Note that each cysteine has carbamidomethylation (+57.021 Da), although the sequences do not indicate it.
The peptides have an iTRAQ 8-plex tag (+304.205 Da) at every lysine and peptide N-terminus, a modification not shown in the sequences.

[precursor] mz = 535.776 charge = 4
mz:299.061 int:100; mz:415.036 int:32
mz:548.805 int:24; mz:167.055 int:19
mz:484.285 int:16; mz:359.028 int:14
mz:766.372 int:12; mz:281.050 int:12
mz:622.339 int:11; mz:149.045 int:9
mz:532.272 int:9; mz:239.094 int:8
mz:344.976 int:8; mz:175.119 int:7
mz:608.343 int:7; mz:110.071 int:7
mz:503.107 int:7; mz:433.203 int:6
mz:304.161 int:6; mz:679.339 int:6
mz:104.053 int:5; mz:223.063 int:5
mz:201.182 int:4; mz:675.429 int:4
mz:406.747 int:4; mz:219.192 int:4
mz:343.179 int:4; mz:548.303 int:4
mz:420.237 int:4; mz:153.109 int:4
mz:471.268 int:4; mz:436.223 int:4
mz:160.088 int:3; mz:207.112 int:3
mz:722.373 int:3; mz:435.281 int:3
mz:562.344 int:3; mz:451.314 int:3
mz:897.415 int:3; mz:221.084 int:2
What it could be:
* DKDEFMSFVEER	0.99
Chemical formula: C80[13C]14H146N22[15N]2O30S
Theoretical neutral mass: 2139.0768 Da
Backbone bonds with an ion: 10 of 11
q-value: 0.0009
Protein match: Thioredoxin-related transmembrane protein 1 (C7M84_022700, A0A423U5X6)
Observed mass: 2139.075 Da
Order not shown by the fragments: K2-D3
Assigned peaks:
  104.053 imm. M
  175.119 y1
  304.161 y2
  420.237 b1
  433.203 y3
  484.285 b3²⁺
  532.272 y4
  548.805 b4²⁺
  622.339 b5²⁺
  679.339 y5
  722.373 b7-H2O²⁺
  766.372 y6
  897.415 y7

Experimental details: Material from Penaeus vannamei was analysed. The sample: material: hepatopancreas; treatment: white spot syndrome virus infection; time: 12 h post infection. For digestion, trypsin was used. The instrument in this experiment was Q Exactive HF.